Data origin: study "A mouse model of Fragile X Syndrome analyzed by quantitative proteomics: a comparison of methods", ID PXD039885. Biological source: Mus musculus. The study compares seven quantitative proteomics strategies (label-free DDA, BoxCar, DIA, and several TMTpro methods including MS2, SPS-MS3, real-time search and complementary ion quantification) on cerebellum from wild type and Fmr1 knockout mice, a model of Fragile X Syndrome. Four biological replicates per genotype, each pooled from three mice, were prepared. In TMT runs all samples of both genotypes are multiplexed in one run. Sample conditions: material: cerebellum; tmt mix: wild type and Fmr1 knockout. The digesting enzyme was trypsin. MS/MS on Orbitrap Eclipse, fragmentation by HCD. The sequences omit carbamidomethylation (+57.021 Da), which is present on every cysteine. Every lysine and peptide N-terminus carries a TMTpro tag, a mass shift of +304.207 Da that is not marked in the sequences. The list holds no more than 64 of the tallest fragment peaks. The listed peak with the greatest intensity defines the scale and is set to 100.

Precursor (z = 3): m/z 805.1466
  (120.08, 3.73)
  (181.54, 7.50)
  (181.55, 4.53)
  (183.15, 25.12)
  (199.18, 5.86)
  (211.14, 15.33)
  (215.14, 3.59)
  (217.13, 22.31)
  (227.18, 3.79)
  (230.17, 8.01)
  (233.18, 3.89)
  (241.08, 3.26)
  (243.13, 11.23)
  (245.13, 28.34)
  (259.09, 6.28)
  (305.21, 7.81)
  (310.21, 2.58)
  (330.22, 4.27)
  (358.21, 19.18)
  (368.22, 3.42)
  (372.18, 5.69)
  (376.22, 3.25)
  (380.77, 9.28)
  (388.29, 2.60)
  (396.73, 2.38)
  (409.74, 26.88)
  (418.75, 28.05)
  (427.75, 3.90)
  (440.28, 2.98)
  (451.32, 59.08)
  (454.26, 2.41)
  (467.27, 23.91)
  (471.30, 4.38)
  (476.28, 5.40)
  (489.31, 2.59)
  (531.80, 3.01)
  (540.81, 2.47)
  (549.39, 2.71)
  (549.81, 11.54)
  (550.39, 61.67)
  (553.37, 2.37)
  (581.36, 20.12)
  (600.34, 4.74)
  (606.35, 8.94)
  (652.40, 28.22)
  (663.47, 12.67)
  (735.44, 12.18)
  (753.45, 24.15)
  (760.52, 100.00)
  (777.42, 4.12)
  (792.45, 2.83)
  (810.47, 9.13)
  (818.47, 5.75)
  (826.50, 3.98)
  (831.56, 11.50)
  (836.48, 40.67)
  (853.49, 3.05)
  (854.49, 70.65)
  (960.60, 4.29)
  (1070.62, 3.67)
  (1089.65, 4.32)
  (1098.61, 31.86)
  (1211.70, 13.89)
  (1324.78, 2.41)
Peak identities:
| m/z | ion |
|---|---|
| 451.32 | y1 |
| 550.39 | y2 |
| 663.47 | y3 |
| 760.52 | y4 |
| 380.77 | y4^2 |
| 831.56 | y5 |
| 960.60 | y6 |
| 1089.65 | y7 |
| 581.36 | b2 |
| 652.40 | b3 |
| 753.45 | b4 |
| 854.49 | b5 |
| 1098.61 | b7 |
| 1211.70 | b8 |
| 1324.78 | b9 |
| 735.44 | b4-H2O |
| 836.48 | b5-H2O |
| 440.28 | a1 |
| 553.37 | a2 |
| 826.50 | a5 |
| 1070.62 | a7 |
| 183.15 | internal PI-CO |
| 199.18 | internal LL-CO |
| 211.14 | internal PI |
| 215.14 | internal LE-CO |
| 217.13 | internal PF-CO |
| 227.18 | internal LL |
| 241.08 | internal EE-H2O |
| 243.13 | internal LE |
| 245.13 | internal PF |
| 259.09 | internal EE |
| 310.21 | internal PIV |
| 358.21 | internal PFL |
| 372.18 | internal LEE |
| 471.30 | internal PFLL |
| 600.34 | internal PFLLE |
| 120.08 | imm F |
| 305.21 | whole tag |
Interpretation: YLATTPFLLEEAPIVK (prob. 99%)
Modifications: only the fixed ones; Molecular formula: C103[13C]14H187N19[15N]4O30; Share of listed intensity explained: 79%; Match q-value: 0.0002; Source protein: Transient receptor potential cation channel subfamily M member 3 (Trpm3, J9SQF3); Organism: Mus musculus; Neutral mass: 2412.418 Da